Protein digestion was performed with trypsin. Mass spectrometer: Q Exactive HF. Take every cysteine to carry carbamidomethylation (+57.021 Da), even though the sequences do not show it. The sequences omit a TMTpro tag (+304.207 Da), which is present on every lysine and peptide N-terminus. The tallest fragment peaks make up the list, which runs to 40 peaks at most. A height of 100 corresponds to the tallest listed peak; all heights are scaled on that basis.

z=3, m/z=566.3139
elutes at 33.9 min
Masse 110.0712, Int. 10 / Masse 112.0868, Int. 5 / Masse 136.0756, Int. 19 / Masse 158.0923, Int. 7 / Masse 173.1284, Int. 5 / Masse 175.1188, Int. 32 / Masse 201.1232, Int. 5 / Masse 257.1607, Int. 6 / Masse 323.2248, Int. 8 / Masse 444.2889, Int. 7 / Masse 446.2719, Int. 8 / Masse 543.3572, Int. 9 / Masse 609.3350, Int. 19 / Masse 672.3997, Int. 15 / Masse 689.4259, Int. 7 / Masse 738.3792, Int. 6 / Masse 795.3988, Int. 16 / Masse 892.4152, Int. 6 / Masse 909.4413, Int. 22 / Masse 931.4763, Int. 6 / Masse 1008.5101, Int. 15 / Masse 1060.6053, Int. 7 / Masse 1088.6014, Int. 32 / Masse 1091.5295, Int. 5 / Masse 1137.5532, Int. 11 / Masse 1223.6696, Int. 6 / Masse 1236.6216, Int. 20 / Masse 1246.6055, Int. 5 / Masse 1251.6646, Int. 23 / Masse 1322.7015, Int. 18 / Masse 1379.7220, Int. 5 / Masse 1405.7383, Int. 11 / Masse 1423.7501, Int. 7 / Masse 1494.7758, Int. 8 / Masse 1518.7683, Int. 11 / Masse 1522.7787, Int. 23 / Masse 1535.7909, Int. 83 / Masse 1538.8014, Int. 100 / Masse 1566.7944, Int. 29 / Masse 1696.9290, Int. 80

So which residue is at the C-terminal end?
That is arginine (R).

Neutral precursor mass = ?
Result 1695.920 Da; calc: (m/z − 1.00728) × 3.

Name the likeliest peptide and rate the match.
RVEVNGEYATVR - 99%

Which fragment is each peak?
immonium R-NH3 = 112.09, immonium Y = 136.08, y1-NH3 = 158.09, int TV-CO = 173.13, y1 = 175.12, int TV = 201.12, y2-NH3 = 257.16, y4 = 446.27, b2-NH3 = 543.36, y5 = 609.34, b3-NH3 = 672.40, b3 = 689.43, y6 = 738.38, y7 = 795.40, y8-NH3 = 892.42, y8 = 909.44, y9 = 1008.51, a7 = 1060.61, b7 = 1088.60, y10 = 1137.55, a8 = 1223.67, y11 = 1236.62, b8 = 1251.66, b9 = 1322.70, b10-H2O = 1405.74, b10 = 1423.75, p = 1696.93

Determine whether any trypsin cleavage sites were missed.
The chain stayed uncut after R1, which makes 1.